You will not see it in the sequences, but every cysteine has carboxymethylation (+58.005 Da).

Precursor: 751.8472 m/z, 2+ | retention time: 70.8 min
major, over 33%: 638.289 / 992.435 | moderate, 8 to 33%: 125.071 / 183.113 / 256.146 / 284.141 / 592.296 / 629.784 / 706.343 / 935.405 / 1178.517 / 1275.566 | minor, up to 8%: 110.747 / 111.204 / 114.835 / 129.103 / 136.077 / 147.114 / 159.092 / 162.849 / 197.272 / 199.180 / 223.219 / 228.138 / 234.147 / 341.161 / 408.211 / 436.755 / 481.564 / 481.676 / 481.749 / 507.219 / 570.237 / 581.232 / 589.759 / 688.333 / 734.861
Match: GAVPWGNDGGPSSSSK
Certainty: 99%
Modifications: none; Molecular formula: C63H95N19O24; Explained intensity: 82%; Backbone bonds with an ion: 9 of 15; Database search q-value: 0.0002; Protein match: Arf-GAP with SH3 domain, ANK repeat and PH domain-containing protein 1 (ASAP1, Q9ULH1); Position in protein: 853-868; Taxon: Homo sapiens; Neutral mass: 1501.680 Da
What each peak is: 638.289 = y13++; 992.435 = y11; 256.146 = int(PW-CO); 706.343 = y8; 284.141 = int(PW); 1275.566 = y13; 1178.517 = y12; 592.296 = y6; 629.784 = y13-NH3++; 935.405 = y10; 688.333 = y8-H2O; 570.237 = int(PWGND); 341.161 = int(PWG); 234.147 = y2; 408.211 = y4; 589.759 = y12++; 147.114 = y1; 159.092 = immonium W; 228.138 = b3; 129.103 = y1-H2O

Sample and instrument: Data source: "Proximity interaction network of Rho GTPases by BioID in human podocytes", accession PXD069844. Sampled organism(s): Homo sapiens. BioID proximity labelling in immortalized human podocytes with BirA-tagged RhoA, Rac1 and Cdc42 baits. Baits cover wild-type, nucleotide-free and constitutively active forms to map interactors of each nucleotide state. Conditions of this sample: material: immortalized podocytes, streptavidin pulldown; treatment: BioID bait Rac1; genotype: wild type. Digestion of the proteins employed trypsin. The measurements were made on Orbitrap Fusion.